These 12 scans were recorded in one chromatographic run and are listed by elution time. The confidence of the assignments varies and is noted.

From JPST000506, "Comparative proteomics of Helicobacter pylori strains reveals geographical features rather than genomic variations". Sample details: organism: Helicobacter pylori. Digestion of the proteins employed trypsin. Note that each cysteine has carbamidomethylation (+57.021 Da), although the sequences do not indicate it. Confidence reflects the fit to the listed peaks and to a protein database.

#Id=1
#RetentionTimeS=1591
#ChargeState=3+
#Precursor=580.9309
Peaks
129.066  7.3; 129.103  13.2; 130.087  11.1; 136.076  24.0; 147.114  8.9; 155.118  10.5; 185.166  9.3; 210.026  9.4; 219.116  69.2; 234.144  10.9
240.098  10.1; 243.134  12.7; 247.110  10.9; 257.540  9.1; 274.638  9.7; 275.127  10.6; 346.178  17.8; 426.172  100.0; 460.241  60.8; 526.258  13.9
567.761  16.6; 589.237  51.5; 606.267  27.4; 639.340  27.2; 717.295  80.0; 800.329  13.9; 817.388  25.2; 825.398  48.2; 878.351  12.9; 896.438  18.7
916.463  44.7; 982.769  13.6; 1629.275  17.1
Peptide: RN[Ammonia-loss]GDYQQAGEIEYSK (prob. 70%)
Matched peaks:
  426.172 b4
  717.295 b6
  589.237 b5
  825.398 y7
  639.340 y5
  136.076 imm. Y
  896.438 y8
  526.258 y4
  129.103 y1-H2O
  243.134 int(EI)
  130.087 y1-NH3
  234.144 y2
  147.114 y1
  129.066 int(AG)

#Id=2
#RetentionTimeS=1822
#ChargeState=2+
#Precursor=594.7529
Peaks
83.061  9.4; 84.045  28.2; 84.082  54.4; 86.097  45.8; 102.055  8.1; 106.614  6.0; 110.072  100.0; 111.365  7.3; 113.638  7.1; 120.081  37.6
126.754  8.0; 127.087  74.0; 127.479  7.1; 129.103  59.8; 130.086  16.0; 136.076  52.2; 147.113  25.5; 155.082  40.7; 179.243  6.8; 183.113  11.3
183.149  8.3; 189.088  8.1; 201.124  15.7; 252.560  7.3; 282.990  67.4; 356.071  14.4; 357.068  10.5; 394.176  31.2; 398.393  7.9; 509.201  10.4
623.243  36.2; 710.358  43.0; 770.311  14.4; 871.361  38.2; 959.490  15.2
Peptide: GPYTFNN[Deamidated]CSK (prob. 90%) or GPYTFN[Deamidated]NCSK (prob. 5%)
Matched peaks for the first candidate:
  127.087 a2
  129.103 y1-H2O
  84.082 imm. K-NH3
  136.076 imm. Y
  155.082 b2
  871.361 y7
  120.081 imm. F
  623.243 y5
  394.176 y3
  147.113 y1
  130.086 y1-NH3
  770.311 y6
  509.201 y4

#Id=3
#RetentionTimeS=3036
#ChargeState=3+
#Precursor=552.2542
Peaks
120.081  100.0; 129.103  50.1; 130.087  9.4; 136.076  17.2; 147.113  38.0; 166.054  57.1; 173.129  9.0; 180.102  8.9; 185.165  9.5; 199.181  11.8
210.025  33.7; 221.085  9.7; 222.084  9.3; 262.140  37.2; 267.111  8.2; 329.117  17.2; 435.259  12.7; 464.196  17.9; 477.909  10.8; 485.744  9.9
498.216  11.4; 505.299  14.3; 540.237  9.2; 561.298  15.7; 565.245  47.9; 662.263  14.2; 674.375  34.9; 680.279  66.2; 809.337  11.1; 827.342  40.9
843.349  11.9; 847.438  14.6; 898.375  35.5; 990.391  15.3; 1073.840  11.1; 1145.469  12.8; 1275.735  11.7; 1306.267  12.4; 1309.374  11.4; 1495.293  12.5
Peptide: EKEELQAFN[Deamidated]TSDDK (prob. 99%)
Matched peaks:
  120.081 imm. F
  680.279 y6
  129.103 y1-H2O
  565.245 y5
  827.342 y7
  147.113 y1
  262.140 y2
  898.375 y8
  464.196 y4
  662.263 y6-H2O
  498.216 b4-H2O
  809.337 y7-H2O
  130.087 y1-NH3

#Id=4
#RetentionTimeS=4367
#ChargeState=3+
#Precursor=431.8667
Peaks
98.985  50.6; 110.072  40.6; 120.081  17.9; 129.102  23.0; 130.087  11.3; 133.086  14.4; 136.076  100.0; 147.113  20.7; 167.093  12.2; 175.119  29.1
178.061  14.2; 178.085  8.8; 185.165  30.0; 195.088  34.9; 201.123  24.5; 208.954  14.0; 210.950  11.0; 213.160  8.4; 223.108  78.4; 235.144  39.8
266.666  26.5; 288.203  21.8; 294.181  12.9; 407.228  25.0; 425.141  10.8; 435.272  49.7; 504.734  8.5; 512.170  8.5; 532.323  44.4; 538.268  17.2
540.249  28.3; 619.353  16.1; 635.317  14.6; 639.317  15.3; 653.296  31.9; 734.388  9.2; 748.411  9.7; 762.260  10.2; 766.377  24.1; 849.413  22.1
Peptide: SYGHN[Deamidated]DSPFLR (prob. 98%)
Matched peaks:
  136.076 imm. Y
  223.108 a2
  435.272 y3
  532.323 y4
  110.072 imm. H
  195.088 int(GH)
  175.119 y1
  266.666 y4^2
  849.413 y7
  288.203 y2
  120.081 imm. F
  619.353 y5
  167.093 int(GH-CO)
  425.141 int(GHN[Deamidated]D)
  734.388 y6

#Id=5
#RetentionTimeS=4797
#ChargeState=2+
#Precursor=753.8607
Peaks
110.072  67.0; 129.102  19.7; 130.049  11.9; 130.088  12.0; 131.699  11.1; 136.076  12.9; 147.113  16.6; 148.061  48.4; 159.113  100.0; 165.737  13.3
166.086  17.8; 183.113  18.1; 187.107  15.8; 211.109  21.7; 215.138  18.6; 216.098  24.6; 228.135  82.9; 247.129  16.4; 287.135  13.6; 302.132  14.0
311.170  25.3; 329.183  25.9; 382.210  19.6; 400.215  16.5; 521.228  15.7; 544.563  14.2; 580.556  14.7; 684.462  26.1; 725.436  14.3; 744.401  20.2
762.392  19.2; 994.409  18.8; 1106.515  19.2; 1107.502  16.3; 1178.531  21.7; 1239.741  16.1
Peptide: INTAIN[Deamidated]AHYSSSVE (prob. 75%)
Matched peaks:
  159.113 int(SV-CO)
  228.135 b2
  110.072 imm. H
  148.061 y1
  329.183 b3
  311.170 b3-H2O
  216.098 int(NT)
  211.109 b2-NH3
  1178.531 y11
  382.210 b4-H2O
  994.409 y9
  400.215 b4
  247.129 y2
  1107.502 y10
  187.107 int(SV)
  287.135 int(NTA)
  136.076 imm. Y
  130.049 y1-H2O

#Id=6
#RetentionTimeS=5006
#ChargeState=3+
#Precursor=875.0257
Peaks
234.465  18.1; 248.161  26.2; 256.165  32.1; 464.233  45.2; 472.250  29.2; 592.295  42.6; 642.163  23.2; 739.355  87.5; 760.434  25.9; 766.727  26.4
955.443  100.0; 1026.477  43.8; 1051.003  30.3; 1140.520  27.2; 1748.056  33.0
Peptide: EMEQENNYQDTTNASEFGATDTK (prob. 90%)
Matched peaks:
  955.443 y9
  464.233 y4
  1026.477 y10
  592.295 y6
  1140.520 y11
  248.161 y2

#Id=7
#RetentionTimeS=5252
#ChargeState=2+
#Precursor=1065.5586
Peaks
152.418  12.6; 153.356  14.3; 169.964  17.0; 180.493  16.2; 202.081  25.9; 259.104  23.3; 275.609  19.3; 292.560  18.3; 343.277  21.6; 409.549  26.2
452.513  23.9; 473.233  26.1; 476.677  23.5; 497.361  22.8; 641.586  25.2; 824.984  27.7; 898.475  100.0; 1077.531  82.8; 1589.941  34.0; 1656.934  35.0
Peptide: NSGITPGVVLNPHTHEESIK selected as M+1 (prob. 30%) or NSGITPGVVLNPHTHEESLK selected as M+1 (prob. 30%)
Matched peaks for the first candidate:
  1077.531 y9
  473.233 b5
  202.081 b2
  259.104 b3

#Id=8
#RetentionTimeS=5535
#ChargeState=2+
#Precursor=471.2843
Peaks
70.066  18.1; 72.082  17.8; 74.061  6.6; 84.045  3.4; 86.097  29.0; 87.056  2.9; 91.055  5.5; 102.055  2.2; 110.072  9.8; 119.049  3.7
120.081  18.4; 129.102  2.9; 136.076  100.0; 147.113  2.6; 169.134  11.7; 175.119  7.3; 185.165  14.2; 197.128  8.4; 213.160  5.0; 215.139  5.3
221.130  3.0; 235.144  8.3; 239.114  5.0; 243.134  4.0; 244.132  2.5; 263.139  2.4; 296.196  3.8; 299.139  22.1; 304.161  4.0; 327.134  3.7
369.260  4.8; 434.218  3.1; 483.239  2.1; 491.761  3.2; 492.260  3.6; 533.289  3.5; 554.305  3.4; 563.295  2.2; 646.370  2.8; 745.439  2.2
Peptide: PVVLVGAMR (prob. 80%)
Matched peaks:
  86.097 imm. L/I
  70.066 imm. P
  72.082 imm. V
  169.134 a2
  197.128 b2
  175.119 y1
  296.196 b3
  533.289 y5
  434.218 y4
  646.370 y6
  745.439 y7

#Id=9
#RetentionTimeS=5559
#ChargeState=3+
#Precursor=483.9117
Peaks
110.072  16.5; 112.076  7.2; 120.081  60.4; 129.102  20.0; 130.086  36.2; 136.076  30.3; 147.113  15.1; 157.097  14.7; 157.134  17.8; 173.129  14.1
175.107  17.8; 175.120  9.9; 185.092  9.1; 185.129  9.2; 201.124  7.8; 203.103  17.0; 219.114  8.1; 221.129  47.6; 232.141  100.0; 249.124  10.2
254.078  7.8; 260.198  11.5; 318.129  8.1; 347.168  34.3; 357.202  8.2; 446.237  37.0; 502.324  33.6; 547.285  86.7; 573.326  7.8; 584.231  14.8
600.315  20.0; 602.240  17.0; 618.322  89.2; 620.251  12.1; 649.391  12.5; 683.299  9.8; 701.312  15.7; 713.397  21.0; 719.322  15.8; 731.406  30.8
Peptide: TTDSSAGVLATVDGR (prob. 99%)
Matched peaks:
  232.141 y2
  618.322 y6
  547.285 y5
  446.237 y4
  347.168 y3
  731.406 y7
  713.397 y7-H2O
  600.315 y6-H2O
  129.102 int(GV-CO)
  157.134 int(LA-CO)
  175.107 a2
  203.103 b2
  602.240 b7-H2O
  719.322 b8
  701.312 b8-H2O
  157.097 int(GV)
  173.129 int(TV-CO)
  620.251 b7
  175.120 y1
  185.129 int(LA)
  185.092 b2-H2O
  357.202 y7-H2O^2
  318.129 b3
  201.124 int(TV)

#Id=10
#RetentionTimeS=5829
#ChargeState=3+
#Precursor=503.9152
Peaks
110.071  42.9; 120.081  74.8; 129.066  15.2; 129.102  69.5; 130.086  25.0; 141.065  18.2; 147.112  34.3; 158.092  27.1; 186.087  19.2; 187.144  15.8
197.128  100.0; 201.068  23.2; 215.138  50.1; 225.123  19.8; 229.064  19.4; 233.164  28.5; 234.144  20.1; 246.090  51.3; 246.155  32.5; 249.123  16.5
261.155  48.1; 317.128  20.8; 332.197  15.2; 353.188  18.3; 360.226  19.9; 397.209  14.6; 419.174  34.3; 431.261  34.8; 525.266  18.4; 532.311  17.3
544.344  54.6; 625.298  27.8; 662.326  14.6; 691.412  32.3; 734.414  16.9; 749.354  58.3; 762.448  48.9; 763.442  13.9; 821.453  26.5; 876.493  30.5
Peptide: ELQEFISHQYSK selected as M+1 (prob. 85%) or ELQ[Deamidated]EFISHQYSK (prob. 5%)
Matched peaks for the first candidate:
  120.081 imm. F
  129.102 y1-H2O
  749.354 y6
  215.138 a2
  110.071 imm. H
  147.112 y1
  625.298 y10-NH3^2
  130.086 y1-NH3
  234.144 y2
  225.123 b2-H2O
  525.266 y4
  397.209 y3
  662.326 y5

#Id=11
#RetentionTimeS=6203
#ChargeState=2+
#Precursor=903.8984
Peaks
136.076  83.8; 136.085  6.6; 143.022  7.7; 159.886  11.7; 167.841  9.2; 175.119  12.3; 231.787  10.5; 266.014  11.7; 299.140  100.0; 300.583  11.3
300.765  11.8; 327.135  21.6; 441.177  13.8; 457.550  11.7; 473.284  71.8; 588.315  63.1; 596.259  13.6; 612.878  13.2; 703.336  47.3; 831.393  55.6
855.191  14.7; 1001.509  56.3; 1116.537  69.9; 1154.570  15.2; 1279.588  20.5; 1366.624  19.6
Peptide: YYNSYDGLQDN[Deamidated]GQIR (prob. 99%)
Matched peaks:
  299.140 a2
  136.076 imm. Y
  473.284 y4
  1116.537 y10
  588.315 y5
  1001.509 y9
  831.393 y7
  703.336 y6
  327.135 b2
  1279.588 y11
  1366.624 y12
  441.177 b3
  175.119 y1

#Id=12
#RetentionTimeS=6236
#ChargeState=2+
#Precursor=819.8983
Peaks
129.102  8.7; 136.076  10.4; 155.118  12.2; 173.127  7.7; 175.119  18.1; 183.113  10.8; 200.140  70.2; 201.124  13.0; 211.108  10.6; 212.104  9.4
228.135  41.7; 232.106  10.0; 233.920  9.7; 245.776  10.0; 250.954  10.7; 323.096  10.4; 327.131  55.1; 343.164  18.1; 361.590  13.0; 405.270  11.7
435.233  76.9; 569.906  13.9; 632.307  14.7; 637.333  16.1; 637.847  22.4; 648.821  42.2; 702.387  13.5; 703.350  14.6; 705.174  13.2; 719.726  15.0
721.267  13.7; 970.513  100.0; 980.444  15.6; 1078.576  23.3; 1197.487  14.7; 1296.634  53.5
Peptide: NIDPNDPNGPGLPYR (prob. 90%)
Matched peaks:
  970.513 y9
  435.233 y3
  200.140 a2
  327.131 int(DPN)
  1296.634 y12
  648.821 y12^2
  228.135 b2
  343.164 b3
  175.119 y1
  211.108 b2-NH3
  136.076 imm. Y
  212.104 int(PN)